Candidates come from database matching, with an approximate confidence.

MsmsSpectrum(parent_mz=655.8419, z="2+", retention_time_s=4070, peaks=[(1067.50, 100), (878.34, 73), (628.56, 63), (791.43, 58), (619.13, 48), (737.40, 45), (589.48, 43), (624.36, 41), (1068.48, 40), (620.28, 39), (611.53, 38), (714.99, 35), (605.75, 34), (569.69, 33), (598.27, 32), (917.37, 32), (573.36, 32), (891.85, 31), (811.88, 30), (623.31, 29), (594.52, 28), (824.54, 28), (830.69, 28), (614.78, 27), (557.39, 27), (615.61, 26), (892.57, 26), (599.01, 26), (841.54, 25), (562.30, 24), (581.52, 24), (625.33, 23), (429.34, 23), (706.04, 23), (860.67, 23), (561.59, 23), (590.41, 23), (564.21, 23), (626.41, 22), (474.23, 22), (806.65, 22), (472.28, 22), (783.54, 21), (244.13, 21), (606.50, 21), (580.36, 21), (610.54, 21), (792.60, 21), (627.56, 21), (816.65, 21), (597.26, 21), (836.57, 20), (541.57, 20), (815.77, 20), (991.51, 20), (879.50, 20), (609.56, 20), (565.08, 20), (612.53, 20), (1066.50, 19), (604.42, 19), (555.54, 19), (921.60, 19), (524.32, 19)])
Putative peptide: TAFLSYAQGQPK
ID confidence: almost certain
Runners-up: none
PTMs: none
Elemental formula: C60H91N15O18
Calculated monoisotopic mass: 1309.6667 Da
Precursor mass error: +2.0 ppm
Intensity explained: 30%
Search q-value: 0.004
Order not shown by the fragments: G9-Q10, P11-K12
Ion assignments: y2 244.13, y4 429.34, y5 557.39, y6 628.56, y7 791.43, y8 878.34, y9 991.51, y10(2+) 569.69, y11(2+) 605.75, b10 1067.50, b9-H2O 921.60, y7 isotope 792.60, y8 isotope 879.50, b10 isotope 1068.48

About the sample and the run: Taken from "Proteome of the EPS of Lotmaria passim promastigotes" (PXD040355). Sample details: organism: Lotmaria passim; material: extracellular polymeric substances with extracellular vesicles from promastigotes; time: late-log phase; extract: 100,000 x g ultracentrifugation pellet, in-gel trypsin digest. The sample was digested using trypsin. MS/MS on LTQ Orbitrap Velos, fragmentation by CID. Expect fragment mass errors of up to 0.5 m/z.